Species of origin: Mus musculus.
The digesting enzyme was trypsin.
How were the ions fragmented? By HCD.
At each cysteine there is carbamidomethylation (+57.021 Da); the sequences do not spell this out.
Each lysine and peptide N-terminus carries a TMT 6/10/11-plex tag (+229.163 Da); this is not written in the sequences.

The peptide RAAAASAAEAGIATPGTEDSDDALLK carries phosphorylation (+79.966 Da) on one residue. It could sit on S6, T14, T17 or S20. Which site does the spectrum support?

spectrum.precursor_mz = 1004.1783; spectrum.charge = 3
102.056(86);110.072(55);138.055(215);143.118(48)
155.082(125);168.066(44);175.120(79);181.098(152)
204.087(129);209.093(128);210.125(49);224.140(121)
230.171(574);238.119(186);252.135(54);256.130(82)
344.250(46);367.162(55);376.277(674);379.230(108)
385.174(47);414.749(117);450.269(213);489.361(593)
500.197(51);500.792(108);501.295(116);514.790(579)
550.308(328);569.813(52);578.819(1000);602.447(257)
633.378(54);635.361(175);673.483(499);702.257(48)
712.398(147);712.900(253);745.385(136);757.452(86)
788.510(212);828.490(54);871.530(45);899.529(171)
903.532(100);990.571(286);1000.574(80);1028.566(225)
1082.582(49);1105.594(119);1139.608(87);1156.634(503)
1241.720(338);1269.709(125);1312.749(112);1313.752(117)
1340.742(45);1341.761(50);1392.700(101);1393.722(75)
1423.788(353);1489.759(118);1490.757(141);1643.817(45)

The site that agrees with y12++ at 745.385, y11 at 1392.700 and y12 at 1489.759 is T14 and not T17. Fits T14, not S20: y12++ at 745.385, y7 at 990.571 and y8 at 1105.594. Compatible with b9++ at 514.790, b11++ at 578.819 and b11 at 1156.634: T14. Not compatible: S6. The site is T14, and the peptide is written RAAAASAAEAGIAT(+79.97)PGTEDSDDALLK.

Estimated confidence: 99%
Peak assignments: 578.819 [b11++], 376.277 [y1], 489.361 [y2], 514.790 [b9++], 230.171 [intact tag], 1156.634 [b11], 673.483 [y4], 1423.788 [b14-H3PO4], 1241.720 [a12], 550.308 [b10++], 990.571 [y7], 602.447 [y3], 712.900 [b14-H3PO4++ 13C], 1028.566 [b9], 450.269 [b8++], 788.510 [y5], 238.119 [internal PGT-H2O], 635.361 [b12++], 899.529 [b8], 712.398 [b14-H3PO4++], 1490.757 [y12 13C], 745.385 [y12++], 155.082 [internal PG], 1269.709 [b12], 1105.594 [y8], 1489.759 [y12], 1313.752 [a13 13C], 414.749 [b7++], 1312.749 [a13], 379.230 [b6++], 1392.700 [y11], 903.532 [y6], 1139.608 [b11-NH3], 757.452 [b6], 102.056 [Imm-E], 256.130 [internal PGT], 1000.574 [a9], 828.490 [b7], 569.813 [b11-H2O++], 500.197 [internal PGTED], 1082.582 [b10-NH3], 385.174 [internal PGTE], 871.530 [a8], 1340.742 [b13]